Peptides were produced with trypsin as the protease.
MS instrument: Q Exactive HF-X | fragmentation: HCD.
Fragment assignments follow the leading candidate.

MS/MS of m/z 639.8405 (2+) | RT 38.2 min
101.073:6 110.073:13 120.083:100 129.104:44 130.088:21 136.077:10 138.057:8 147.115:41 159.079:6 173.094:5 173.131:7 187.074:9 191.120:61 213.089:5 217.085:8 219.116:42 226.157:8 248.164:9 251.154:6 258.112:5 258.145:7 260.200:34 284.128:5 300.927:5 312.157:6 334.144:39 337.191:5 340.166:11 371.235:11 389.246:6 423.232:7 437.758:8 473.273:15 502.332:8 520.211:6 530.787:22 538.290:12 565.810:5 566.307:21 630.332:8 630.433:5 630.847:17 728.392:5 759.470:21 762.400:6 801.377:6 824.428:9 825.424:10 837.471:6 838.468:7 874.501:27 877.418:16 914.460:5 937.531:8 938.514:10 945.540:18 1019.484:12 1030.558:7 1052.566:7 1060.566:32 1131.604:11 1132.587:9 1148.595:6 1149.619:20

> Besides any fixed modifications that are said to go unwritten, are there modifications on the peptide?
Yes. Modification(s): deamidation on N5.

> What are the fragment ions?
  120.083 imm. F
  129.104 y_1-H2O
  130.088 y_1-NH3
  147.115 y_1
  159.079 int AD-CO
  187.074 int AD
  191.120 a_2
  219.116 b_2
  258.112 int ADA
  260.200 y_2
  334.144 b_3
  371.235 y_3-H2O
  389.246 y_3
  437.758 y_7++
  473.273 y_8++
  502.332 y_4
  520.211 b_5
  530.787 y_9++
  566.307 y_10++
  630.433 y_5
  759.470 y_6
  874.501 y_7
  945.540 y_8
  1019.484 b_9
  1060.566 y_9
  1131.604 y_10

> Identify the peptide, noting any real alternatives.
FADAN[Deamidated]EKLEIK
Est. probability: 99%

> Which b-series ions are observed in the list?
b2, b3, b5 and b9.